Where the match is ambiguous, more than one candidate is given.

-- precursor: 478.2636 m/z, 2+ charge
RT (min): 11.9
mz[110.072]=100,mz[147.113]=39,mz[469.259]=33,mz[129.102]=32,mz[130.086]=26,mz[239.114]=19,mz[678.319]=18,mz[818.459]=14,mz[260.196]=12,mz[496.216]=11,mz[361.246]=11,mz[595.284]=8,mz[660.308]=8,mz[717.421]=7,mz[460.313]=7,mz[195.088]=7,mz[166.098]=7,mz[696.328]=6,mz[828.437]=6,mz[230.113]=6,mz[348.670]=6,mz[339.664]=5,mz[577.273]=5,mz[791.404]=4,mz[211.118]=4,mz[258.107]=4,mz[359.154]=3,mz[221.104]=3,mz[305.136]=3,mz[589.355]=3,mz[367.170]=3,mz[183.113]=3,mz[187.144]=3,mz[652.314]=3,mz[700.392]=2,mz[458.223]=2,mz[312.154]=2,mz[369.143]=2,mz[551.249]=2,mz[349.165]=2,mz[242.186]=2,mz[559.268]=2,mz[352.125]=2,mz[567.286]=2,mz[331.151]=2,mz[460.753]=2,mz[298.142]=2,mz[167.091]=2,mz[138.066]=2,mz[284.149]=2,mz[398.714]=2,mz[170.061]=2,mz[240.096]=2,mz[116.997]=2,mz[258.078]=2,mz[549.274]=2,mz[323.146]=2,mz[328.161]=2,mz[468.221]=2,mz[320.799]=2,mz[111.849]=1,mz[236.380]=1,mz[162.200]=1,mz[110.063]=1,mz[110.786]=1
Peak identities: 147.11: y1, 260.20: y2, 361.25: y3, 460.31: y4, 589.36: y5, 717.42: y6, 818.46: y7, 239.11: b2, 367.17: b3, 496.22: b4, 595.28: b5, 298.14: b5 2+, 696.33: b6, 348.67: b6 2+, 129.10: y1-H2O, 130.09: y1-NH3, 242.19: y2-H2O, 700.39: y6-NH3, 221.10: b2-H2O, 349.17: b3-H2O, 240.10: b4-NH3 2+, 577.27: b5-H2O, 678.32: b6-H2O, 339.66: b6-H2O 2+, 791.40: b7-H2O, 211.12: a2, 468.22: a4, 567.29: a5, 469.26: p-H2O 2+, 230.11: int. TQ, 258.11: int. QE, 359.15: int. TQE, 458.22: int. TQEV, 110.07: imm. H
Assignment: HTQEVTLK - secure
Modifications: none; Theoretical neutral mass: 954.5134 Da; Error: -0.8 ppm; Explained intensity: 83%; Backbone bonds with an ion: 7 of 7; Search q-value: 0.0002; Source protein: Venom factor isoform X1 (LOC106592053, A0ABM3DZ83); Protein's organism: Salmo salar; Measured neutral mass: 954.513 Da; Order not shown by the fragments: none

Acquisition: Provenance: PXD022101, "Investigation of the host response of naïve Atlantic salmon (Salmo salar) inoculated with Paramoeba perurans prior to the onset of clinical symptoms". Source organism: Salmo salar. The proteins underwent trypsin digestion. Peptides were fragmented with HCD and the spectra were recorded on Q Exactive.